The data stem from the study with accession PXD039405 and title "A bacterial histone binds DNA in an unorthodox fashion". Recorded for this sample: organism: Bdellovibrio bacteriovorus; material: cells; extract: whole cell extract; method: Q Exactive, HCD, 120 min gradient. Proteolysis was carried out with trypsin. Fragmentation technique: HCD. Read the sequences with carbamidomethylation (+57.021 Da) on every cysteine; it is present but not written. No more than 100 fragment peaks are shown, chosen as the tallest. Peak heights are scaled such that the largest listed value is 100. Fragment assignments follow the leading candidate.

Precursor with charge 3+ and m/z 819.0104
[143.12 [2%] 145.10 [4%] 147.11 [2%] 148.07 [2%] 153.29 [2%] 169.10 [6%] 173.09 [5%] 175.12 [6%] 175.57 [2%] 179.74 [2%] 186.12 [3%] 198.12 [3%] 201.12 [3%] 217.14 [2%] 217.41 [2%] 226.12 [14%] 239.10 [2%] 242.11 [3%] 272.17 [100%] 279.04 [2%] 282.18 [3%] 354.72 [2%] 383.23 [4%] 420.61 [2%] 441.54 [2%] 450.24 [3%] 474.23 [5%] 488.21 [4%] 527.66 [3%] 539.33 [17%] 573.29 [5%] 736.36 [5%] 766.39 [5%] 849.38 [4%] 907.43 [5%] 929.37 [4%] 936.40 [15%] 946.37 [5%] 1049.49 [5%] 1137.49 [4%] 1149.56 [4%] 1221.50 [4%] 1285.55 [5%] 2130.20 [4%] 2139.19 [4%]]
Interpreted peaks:
175.12,y1
272.17,y2
474.23,y4
573.29,y5
736.36,y6
907.43,y8
1137.49,y10
173.09,b2
946.37,b8
242.11,b3-18
145.10,a2
198.12,int. PQ-28
226.12,int. PQ
488.21,int. PQFD
Likeliest peptide: TASFNYDM[Oxidation]PQFDDGNYVSDPR, probability 0.90
Mods: oxidation on M8
Theoretical neutral mass: 2454.0070 Da
Matched intensity: 58%
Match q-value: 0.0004
Measured neutral mass: 2454.009 Da